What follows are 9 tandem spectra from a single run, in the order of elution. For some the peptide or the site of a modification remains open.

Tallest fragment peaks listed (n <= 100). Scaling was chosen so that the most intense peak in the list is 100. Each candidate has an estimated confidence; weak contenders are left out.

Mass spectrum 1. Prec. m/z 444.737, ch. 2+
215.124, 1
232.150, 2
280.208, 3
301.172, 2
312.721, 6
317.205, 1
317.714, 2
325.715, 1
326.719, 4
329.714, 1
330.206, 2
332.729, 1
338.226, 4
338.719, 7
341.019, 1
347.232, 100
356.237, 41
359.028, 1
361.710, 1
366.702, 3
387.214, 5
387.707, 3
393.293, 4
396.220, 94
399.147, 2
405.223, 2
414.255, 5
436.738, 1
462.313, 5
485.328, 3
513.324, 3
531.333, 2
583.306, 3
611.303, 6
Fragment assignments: no assignments
Ranking: unassigned

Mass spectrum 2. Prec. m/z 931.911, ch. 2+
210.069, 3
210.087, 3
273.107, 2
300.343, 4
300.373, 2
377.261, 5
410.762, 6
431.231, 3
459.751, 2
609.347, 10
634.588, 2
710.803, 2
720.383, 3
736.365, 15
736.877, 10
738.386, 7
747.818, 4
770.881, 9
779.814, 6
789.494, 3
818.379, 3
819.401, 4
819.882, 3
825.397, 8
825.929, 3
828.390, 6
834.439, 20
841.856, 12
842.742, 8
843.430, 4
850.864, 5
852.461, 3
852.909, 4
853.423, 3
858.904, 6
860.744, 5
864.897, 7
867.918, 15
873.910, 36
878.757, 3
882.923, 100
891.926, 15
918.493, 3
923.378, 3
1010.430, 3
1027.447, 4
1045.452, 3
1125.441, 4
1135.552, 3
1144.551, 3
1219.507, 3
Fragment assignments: 609.35 [y5], 738.39 [y6], 853.42 [y7], 736.37 [y12²⁺], 819.88 [y13²⁺], 1010.43 [b8], 1125.44 [b9], 841.86 [b14²⁺], 720.38 [y6-H2O], 770.88 [y13-H3PO4²⁺], 1027.45 [b9-H3PO4], 882.92 [prec-H3PO4²⁺], 923.38 [prec-NH3²⁺]
Ranking:
1. HSS(+79.97)PTEER(+6.02)DEPAYPR(+6.02) | about even, 60%

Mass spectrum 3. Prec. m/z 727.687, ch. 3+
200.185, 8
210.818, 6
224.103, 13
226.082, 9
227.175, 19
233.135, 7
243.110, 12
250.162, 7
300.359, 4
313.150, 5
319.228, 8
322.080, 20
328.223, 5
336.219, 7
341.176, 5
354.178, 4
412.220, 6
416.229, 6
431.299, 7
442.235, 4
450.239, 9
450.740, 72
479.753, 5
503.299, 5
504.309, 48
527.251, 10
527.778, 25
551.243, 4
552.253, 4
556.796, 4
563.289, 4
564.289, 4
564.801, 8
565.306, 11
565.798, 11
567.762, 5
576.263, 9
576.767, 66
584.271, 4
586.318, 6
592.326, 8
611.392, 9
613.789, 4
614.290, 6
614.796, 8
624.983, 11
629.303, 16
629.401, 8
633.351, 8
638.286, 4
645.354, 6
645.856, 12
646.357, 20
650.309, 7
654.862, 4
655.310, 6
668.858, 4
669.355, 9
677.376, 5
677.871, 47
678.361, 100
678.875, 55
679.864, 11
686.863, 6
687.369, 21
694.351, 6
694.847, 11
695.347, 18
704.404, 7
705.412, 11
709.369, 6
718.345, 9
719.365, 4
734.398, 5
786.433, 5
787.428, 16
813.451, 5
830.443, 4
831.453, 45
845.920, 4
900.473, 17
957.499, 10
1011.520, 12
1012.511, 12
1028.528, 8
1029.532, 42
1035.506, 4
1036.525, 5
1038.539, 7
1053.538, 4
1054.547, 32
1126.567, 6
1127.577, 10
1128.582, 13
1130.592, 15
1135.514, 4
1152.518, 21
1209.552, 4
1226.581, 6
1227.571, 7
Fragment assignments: no assignments
Ranking: unidentified

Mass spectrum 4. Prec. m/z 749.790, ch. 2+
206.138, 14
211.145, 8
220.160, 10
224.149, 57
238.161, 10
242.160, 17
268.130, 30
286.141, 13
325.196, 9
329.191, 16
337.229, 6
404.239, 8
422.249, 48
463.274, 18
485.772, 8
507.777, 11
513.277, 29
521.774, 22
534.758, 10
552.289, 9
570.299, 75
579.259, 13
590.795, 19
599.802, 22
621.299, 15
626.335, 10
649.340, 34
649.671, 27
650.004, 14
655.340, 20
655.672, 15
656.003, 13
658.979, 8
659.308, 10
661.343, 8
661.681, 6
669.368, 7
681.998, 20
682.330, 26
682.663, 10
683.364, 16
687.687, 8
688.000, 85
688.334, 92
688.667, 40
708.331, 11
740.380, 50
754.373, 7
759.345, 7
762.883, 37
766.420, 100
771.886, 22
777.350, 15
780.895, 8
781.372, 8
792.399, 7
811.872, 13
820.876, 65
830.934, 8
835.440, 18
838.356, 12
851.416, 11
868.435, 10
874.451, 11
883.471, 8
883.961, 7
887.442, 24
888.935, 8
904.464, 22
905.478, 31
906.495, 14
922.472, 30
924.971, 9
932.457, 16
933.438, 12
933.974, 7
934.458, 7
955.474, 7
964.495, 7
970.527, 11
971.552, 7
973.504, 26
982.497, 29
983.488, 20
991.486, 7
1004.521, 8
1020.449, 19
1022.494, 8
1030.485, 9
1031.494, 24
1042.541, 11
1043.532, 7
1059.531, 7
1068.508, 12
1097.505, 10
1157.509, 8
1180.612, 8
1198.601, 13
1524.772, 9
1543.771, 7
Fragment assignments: no assignments
Ranking: unassigned

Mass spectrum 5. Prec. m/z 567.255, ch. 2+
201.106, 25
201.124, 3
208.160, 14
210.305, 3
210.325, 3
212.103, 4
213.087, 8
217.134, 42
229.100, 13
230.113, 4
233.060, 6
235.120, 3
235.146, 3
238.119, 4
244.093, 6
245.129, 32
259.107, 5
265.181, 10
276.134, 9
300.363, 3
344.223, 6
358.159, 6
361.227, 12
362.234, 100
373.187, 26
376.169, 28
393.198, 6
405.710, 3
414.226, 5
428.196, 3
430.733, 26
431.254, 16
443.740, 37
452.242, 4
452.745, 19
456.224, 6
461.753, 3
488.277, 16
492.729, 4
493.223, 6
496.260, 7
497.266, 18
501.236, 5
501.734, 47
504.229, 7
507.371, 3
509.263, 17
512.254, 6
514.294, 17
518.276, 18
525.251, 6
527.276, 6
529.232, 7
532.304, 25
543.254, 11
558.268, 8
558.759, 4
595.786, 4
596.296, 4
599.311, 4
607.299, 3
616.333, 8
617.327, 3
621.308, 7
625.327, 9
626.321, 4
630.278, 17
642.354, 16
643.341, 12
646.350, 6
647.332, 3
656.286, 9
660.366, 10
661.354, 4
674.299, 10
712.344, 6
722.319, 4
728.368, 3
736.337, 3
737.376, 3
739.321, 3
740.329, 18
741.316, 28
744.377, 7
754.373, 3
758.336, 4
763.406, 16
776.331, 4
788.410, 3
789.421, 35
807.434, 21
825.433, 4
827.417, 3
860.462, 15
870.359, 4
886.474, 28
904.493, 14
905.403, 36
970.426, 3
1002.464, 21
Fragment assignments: 208.16 [y2], 265.18 [y3], 362.23 [y4], 529.23 [y5], 630.28 [y6], 758.34 [y7], 905.40 [y8], 1002.46 [y9], 501.73 [y9²⁺], 229.10 [b2], 376.17 [b3], 504.23 [b4], 344.22 [y4-H2O], 431.25 [y5-H3PO4], 532.30 [y6-H3PO4], 660.37 [y7-H3PO4], 740.33 [y7-H2O], 741.32 [y7-NH3], 807.43 [y8-H3PO4], 904.49 [y9-H3PO4], 452.75 [y9-H3PO4²⁺], 492.73 [y9-H2O²⁺], 493.22 [y9-NH3²⁺], 358.16 [b3-H2O], 674.30 [b6-H3PO4], 201.11 [a2], 212.10 [internal PGG], 217.13 [internal PF-CO], 230.11 [internal QT], 245.13 [internal PF], 276.13 [internal FQ], 373.19 [internal PFQ]
Ranking:
1. MPFQTS(+79.97)PGGK(+4.03) | almost certain, 99%

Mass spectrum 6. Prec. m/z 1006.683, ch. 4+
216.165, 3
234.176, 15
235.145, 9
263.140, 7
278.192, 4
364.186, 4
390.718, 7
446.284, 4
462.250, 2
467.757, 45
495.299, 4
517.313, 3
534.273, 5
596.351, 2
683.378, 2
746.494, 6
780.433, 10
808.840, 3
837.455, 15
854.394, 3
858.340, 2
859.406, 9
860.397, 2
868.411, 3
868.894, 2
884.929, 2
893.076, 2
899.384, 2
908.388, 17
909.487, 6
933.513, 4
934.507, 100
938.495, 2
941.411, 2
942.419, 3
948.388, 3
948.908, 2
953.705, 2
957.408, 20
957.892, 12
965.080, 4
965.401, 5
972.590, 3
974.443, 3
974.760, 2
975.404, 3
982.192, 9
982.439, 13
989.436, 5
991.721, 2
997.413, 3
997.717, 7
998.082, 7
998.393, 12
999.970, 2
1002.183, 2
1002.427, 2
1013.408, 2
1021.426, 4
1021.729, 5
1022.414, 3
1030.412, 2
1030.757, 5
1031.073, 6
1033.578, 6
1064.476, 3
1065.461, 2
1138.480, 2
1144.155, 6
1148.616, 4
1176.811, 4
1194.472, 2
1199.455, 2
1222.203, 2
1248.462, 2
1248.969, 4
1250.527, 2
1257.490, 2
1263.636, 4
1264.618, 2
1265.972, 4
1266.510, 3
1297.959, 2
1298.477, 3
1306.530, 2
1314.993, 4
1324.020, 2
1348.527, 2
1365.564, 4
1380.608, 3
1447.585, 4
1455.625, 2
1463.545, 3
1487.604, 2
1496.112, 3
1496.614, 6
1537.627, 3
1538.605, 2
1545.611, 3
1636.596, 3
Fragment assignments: 495.30 [y5], 596.35 [y6], 683.38 [y7], 780.43 [y8], 390.72 [y8²⁺], 837.46 [y9], 934.51 [y10], 467.76 [y10²⁺], 1033.58 [y11], 1148.62 [y12], 1263.64 [y13], 884.93 [y17²⁺], 999.97 [y19²⁺], 1064.48 [y20²⁺], 854.39 [y24³⁺], 1176.81 [y32³⁺], 263.14 [b2], 364.19 [b3], 989.44 [b8], 1348.53 [b11], 1463.55 [b12], 1013.41 [b17²⁺], 1257.49 [b21²⁺], 1314.99 [b22²⁺], 997.72 [b25³⁺], 1545.61 [b26²⁺], 1030.76 [b26³⁺], 1250.53 [b11-H3PO4], 1365.56 [b12-H3PO4], 1537.63 [b14-H3PO4], 1248.46 [b21-H2O²⁺], 1248.97 [b21-NH3²⁺], 1496.61 [b26-H3PO4²⁺], 235.15 [a2], 982.19 [prec-H3PO4⁴⁺], 1002.18 [prec-H2O⁴⁺], 1002.43 [prec-NH3⁴⁺], 216.17 [internal TK(+4.03)-H2O], 234.18 [internal TK(+4.03)], 462.25 [internal K(+4.03)DDV], 982.44 [prec-H3PO4⁴⁺ isotope]
Ranking:
1. YVTK(+4.03)PNS(+79.97)DDEDDGDEK(+4.03)EDDEEDK(+4.03)DDVPGPSTGGSLR(+6.02) | highly likely, 95%
2. YVT(+79.97)K(+4.03)PNSDDEDDGDEK(+4.03)EDDEEDK(+4.03)DDVPGPSTGGSLR(+6.02) | less likely, 5%
Positional isomers that this scan does not fully resolve.

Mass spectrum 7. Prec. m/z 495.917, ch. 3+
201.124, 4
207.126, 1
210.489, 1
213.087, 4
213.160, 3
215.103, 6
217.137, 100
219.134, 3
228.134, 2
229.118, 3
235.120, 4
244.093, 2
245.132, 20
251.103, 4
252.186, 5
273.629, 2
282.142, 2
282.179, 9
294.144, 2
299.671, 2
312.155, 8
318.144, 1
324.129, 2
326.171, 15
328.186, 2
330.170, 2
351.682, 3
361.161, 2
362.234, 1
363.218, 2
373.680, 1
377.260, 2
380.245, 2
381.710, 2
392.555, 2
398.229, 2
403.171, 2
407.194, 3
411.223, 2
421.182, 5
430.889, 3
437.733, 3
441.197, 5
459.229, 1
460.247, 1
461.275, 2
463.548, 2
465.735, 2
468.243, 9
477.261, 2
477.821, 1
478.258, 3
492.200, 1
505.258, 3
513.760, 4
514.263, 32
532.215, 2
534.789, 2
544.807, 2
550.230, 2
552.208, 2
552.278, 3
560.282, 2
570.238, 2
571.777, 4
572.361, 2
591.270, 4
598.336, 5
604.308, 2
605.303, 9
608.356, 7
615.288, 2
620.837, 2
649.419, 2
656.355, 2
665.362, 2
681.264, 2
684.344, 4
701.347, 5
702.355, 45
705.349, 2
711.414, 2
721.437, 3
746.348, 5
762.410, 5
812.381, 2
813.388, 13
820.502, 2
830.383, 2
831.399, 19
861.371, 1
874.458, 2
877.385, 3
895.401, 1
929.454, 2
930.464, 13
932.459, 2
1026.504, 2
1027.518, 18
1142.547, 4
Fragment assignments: 282.18 [y2], 411.22 [y3], 468.24 [y4], 605.30 [y5], 702.36 [y6], 351.68 [y6²⁺], 831.40 [y7], 930.46 [y8], 465.74 [y8²⁺], 1027.52 [y9], 514.26 [y9²⁺], 1142.55 [y10], 571.78 [y10²⁺], 245.13 [b2], 459.23 [b4], 684.34 [y6-H2O], 813.39 [y7-H2O], 407.19 [y7-H2O²⁺], 505.26 [y9-H2O²⁺], 217.14 [a2], 201.12 [internal VE-CO], 207.13 [internal PH-CO], 213.09 [internal DP], 213.16 [internal IV], 215.10 [internal VD], 229.12 [internal VE], 235.12 [internal PH], 312.16 [internal VDP], 324.13 [internal HGE], 326.17 [internal PVE], 328.19 [internal IVD], 421.18 [internal EPHG], 441.20 [internal DPVE], 560.28 [internal PVEPH]
Ranking:
1. MIVDPVEPHGEMK(+4.03) | almost certain, 99%

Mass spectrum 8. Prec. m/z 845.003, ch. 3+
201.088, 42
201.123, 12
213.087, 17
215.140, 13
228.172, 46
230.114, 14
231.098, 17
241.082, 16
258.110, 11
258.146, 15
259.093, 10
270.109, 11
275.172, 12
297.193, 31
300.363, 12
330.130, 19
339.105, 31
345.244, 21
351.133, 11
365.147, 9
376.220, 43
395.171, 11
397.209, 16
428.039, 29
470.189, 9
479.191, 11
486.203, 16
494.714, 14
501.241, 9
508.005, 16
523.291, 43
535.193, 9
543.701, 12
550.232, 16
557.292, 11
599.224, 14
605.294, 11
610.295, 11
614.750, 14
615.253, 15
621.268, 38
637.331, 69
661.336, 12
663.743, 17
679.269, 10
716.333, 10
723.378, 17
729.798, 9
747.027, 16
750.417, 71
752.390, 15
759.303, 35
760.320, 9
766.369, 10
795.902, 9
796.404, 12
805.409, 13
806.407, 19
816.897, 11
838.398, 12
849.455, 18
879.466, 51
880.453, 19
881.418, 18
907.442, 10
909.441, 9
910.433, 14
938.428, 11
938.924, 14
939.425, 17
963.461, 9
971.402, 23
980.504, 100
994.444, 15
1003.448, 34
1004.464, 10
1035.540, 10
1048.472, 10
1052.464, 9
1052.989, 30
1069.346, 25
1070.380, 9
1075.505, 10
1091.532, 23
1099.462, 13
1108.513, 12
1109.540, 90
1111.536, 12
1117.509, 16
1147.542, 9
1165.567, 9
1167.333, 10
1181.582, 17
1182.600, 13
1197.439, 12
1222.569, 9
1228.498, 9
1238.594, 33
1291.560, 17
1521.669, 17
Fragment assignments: 275.17 [y2], 376.22 [y3], 523.29 [y4], 637.33 [y5], 750.42 [y6], 879.47 [y7], 980.50 [y8], 1109.54 [y9], 1238.59 [y10], 228.17 [b2], 395.17 [b3], 621.27 [b5], 1167.33 [b9], 258.15 [y2-NH3], 1091.53 [y9-H2O], 297.19 [b3-H3PO4], 535.19 [b9-H3PO4²⁺], 1197.44 [b10-H3PO4], 599.22 [b10-H3PO4²⁺], 663.74 [b11-H3PO4²⁺], 1070.38 [b17-H2O²⁺], 213.09 [internal PD], 230.11 [internal TQ], 231.10 [internal ET], 241.08 [internal EE-H2O], 258.11 [internal QE], 259.09 [internal EE], 470.19 [internal PDQE]
Ranking:
1. KVS(+79.97)PES(+79.97)S(+79.97)PDQEETEINFTQK | almost certain, 98%

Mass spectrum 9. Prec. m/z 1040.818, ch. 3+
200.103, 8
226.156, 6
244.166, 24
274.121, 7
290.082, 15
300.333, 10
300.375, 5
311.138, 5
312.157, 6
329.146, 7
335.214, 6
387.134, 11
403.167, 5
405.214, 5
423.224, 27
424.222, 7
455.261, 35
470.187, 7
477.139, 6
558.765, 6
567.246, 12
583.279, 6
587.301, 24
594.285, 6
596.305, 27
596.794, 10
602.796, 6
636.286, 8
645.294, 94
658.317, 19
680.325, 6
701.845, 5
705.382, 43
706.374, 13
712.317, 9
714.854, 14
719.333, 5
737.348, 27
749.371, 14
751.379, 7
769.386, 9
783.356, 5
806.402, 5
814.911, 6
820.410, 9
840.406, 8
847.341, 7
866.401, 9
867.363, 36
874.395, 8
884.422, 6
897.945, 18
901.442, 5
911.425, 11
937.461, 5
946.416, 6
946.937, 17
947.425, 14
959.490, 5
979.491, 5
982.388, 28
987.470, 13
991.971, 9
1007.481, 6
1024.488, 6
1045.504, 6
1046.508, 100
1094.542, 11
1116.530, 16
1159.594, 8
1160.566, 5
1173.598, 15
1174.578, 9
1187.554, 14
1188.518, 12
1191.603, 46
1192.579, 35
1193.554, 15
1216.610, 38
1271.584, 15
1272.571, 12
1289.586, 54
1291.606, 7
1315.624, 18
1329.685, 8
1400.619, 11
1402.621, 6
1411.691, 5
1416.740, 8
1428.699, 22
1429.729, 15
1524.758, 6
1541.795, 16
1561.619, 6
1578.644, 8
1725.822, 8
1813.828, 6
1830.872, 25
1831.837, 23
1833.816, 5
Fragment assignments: 244.17 [y2], 455.26 [y4], 636.29 [y5], 867.36 [y8], 982.39 [y9], 1289.59 [y12], 645.29 [y12²⁺], 1578.64 [y14], 405.21 [b3], 874.40 [b7], 987.47 [b8], 1116.53 [b9], 558.77 [b9²⁺], 1187.55 [b10], 594.29 [b10²⁺], 1315.62 [b11], 658.32 [b11²⁺], 1428.70 [b12], 714.85 [b12²⁺], 1541.80 [b13], 1830.87 [b15], 226.16 [y2-H2O], 769.39 [y8-H3PO4], 884.42 [y9-H3PO4], 1094.54 [y11-H3PO4], 1191.60 [y12-H3PO4], 1271.58 [y12-H2O], 1272.57 [y12-NH3], 596.31 [y12-H3PO4²⁺], 1400.62 [y13-H2O], 1561.62 [y14-NH3], 1411.69 [b12-NH3], 1524.76 [b13-NH3], 1813.83 [b15-NH3], 959.49 [a8], 200.10 [internal AQ], 274.12 [internal IC(+57.02)], 290.08 [internal C(+57.02)E], 311.14 [internal EAQ-H2O], 329.15 [internal EAQ], 387.13 [internal C(+57.02)EP], 403.17 [internal IC(+57.02)E], 423.22 [internal PPIN(+0.98)], 470.19 [internal PENE], 712.32 [internal PENEIE]
Ranking:
1. FEKPENEIEAQLIC(+57.02)EPPIN(+0.98)GSST(+79.97)PNPK via the M+1 peak | highly likely, 90%

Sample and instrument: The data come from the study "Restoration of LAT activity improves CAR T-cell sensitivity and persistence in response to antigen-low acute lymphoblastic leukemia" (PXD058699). In terms of species, the sample is from Homo sapiens. Conditions of this sample: strain: Jurkat (CD22BBz CAR clone) co-incubated with NALM6; material: cells; time: 15 min co-incubation; extract: phosphopeptides (TiO2 and Fe-NTA enrichment); fraction: high pH fraction 6. Cleaved with trypsin. The measurements used Q Exactive HF-X as the mass spectrometer and HCD for fragmentation.